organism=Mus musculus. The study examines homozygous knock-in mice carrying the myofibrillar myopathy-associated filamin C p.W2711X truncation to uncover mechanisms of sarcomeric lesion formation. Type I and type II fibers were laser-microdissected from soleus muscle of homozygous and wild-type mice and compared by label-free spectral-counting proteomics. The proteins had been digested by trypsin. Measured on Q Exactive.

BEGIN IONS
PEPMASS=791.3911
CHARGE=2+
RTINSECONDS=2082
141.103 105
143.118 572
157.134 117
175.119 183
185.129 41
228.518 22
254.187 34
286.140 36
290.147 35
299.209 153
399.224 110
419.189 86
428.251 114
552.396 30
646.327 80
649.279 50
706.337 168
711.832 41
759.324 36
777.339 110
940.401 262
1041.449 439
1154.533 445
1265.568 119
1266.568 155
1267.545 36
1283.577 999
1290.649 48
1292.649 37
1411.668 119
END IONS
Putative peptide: (+57.02)-IKELTYQTEEDR
Chance of being right: 85%
Mods: carbamidomethylation on the N-terminus
Molecular formula: C67H108N18O26
Precursor mass error: -0.4 ppm
Matched intensity: 85%
Bond coverage: 10 of 11
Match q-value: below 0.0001
Measured neutral mass: 1580.768 Da
Residues whose order the peaks leave open: T8-E9
Fragment annotation:
1283.577	y10
143.118	a1
1154.533	y9
1041.449	y8
940.401	y7
175.119	y1
706.337	y11++
1266.568	y10-H2O iso1
299.209	b2
1411.668	y11
1265.568	y10-H2O
428.251	b3
777.339	y6
419.189	y3
649.279	y5
1292.649	b10
759.324	y6-H2O
290.147	y2